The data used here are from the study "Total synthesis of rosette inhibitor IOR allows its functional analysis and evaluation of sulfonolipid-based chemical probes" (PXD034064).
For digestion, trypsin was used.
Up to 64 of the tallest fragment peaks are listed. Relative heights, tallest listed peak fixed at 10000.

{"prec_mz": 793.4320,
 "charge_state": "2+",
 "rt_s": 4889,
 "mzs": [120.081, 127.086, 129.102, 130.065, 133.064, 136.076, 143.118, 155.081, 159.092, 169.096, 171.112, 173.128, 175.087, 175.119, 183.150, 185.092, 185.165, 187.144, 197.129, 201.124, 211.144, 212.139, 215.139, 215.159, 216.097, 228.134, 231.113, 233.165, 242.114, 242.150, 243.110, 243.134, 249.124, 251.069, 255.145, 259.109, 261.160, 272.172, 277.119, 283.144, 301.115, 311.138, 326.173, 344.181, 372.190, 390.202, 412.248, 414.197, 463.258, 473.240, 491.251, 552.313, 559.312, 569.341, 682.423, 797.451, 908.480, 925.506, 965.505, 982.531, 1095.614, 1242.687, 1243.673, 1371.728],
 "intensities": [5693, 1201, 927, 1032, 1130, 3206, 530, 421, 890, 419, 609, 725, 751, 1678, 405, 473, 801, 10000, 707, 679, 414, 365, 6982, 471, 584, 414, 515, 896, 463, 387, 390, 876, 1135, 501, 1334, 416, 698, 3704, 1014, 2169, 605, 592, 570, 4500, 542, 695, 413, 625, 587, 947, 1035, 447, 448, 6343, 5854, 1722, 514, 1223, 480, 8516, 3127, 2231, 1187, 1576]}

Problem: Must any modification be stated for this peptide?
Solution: None.

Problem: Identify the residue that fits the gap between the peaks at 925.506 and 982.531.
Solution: The peaks are 57.025 apart, matching glycine (G) with residue mass 57.021.

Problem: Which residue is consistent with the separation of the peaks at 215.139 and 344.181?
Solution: Between the peaks lies a gap of 129.042, matching glutamate (E), for which the residue mass is 129.043.

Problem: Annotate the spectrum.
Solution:
120.08	imm(F)
143.12	internal LG-CO
171.11	internal LG
173.13	internal SL-CO
175.12	y(1)
183.15	internal LP-CO
185.09	internal PS
187.14	a(2)
197.13	b(2)-H2O
201.12	internal SL
211.14	internal LP
215.14	b(2)
233.17	internal FL-CO
243.13	internal LE
249.12	internal EF-CO
255.15	y(2)-NH3
259.11	internal EF-H2O
261.16	internal FL
272.17	y(2)
277.12	internal EF
301.12	internal GQD
326.17	b(3)-H2O
344.18	b(3)
372.19	internal LEF-H2O
390.20	internal LEF
414.20	internal LGQD
463.26	y(8)++
473.24	b(4)-H2O
491.25	b(4)
552.31	y(5)-NH3
569.34	y(5)
682.42	y(6)
797.45	y(7)
908.48	y(8)-NH3
925.51	y(8)
965.51	y(9)-NH3
982.53	y(9)
1095.61	y(10)
1242.69	y(11)
1371.73	y(12)

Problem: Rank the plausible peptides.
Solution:
1) TLEFLGQDLPSLPR | firm

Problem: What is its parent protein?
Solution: Uncharacterized protein (PTSG_09041, F2UM16, Salpingoeca rosetta), residues 656 to 669.

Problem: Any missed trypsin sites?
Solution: No, none.